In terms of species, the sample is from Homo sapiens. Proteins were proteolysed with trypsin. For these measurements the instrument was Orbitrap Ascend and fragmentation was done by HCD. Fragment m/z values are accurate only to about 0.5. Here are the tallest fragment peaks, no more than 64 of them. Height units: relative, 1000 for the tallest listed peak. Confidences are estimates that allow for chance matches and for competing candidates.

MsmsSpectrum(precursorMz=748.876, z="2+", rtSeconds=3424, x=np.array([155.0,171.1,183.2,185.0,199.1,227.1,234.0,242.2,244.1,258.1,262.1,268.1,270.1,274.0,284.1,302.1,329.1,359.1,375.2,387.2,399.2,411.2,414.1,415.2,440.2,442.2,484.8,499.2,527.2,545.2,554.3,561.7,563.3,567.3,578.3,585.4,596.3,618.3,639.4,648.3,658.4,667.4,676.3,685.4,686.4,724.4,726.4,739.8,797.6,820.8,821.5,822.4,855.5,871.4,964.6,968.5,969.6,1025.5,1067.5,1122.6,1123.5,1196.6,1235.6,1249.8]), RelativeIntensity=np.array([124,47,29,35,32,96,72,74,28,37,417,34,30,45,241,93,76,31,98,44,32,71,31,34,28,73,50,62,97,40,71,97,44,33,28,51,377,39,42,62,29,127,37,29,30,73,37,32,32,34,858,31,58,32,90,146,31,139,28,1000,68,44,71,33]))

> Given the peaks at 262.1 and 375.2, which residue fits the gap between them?
Peak-to-peak difference 113.1; matches leucine or isoleucine (L/I), residue mass 113.1.

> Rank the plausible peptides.
TC(cam)LPGFPGAPC(cam)AIK(+8)
Reliability: 0.99
Alternative assignments: none

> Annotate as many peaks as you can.
y_1 155.0; b_2-H2O 244.1; b_2 262.1; y_2 268.1; b_3 375.2; y_8++ 411.2; y_9++ 484.8; y_4 499.2; y_11++ 561.7; y_5-H2O 578.3; y_5 596.3; y_12++ 618.3; a_6 648.3; b_6-H2O 658.4; y_6 667.4; b_6 676.3; y_7 724.4; y_8 821.5; y_8 13C 822.4; y_9 968.5; y_9 13C 969.6; y_10 1025.5; y_11 1122.6; y_11 13C 1123.5; y_12 1235.6

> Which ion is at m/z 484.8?
m/z 484.8 corresponds to y_9++, i.e. the last 9 residues (FPGAPCAIK), charge 2+.

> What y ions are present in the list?
y1, y2, y4, y5, y6, y7, y8, y9, y10, y11 and y12.